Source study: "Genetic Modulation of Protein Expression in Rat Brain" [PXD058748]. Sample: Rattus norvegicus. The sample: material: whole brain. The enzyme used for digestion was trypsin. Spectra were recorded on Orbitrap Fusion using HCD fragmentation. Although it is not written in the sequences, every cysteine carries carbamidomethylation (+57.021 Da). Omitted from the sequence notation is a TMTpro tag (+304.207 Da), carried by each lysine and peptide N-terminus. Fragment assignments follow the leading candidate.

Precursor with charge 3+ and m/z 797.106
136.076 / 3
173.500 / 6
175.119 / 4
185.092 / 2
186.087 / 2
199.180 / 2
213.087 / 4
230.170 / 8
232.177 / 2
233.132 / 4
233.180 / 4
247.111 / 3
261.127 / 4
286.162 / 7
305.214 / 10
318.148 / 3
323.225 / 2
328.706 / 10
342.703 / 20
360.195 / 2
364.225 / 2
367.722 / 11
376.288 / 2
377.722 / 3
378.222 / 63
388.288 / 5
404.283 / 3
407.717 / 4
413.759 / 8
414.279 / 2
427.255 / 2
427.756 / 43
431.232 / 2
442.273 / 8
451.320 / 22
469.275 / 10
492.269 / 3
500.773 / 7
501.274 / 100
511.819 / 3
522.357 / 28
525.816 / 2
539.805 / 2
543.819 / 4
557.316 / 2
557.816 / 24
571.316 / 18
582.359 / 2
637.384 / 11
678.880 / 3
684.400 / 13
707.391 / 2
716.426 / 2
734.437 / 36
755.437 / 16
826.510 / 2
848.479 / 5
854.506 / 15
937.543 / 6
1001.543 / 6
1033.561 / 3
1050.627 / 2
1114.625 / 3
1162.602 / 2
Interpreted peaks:
int(PD-28) 185.092
int(AN) 186.087
int(PD) 213.087
int(M[Oxidation]L-28) 233.132
int(VM[Oxidation]) 247.111
int(M[Oxidation]L) 261.127
b2^2+ 286.162
tag ion 305.214
int(AVM[Oxidation]) 318.148
b3^2+ 342.703
int(VM[Oxidation]L) 360.195
y4^2+ 367.722
b4^2+ 378.222
a1 414.279
b5^2+ 427.756
int(IAVM[Oxidation]) 431.232
b1 442.273
y1 451.320
b6-18^2+ 492.269
b6^2+ 501.274
y2 522.357
b7^2+ 557.816
b2 571.316
y3 637.384
b9^2+ 678.880
b3 684.400
b10^2+ 707.391
y4-18 716.426
y4 734.437
b4 755.437
a5 826.510
y5 848.479
b5 854.506
b6-64 937.543
b6 1001.543
y8 1033.561
b7-64 1050.627
b7 1114.625
y9 1162.602
Interpretation: HEIAVM[Oxidation]LLEGGANPDAK (confidence 99%)
Modifications: oxidation on M6; Calculated mass: 2388.2968 Da; Bond coverage: 15 of 16; Source protein: 26S proteasome non-ATPase regulatory subunit 10 (Psmd10, Q9Z2X3); Protein positions: 119-135; Neutral mass: 2388.296 Da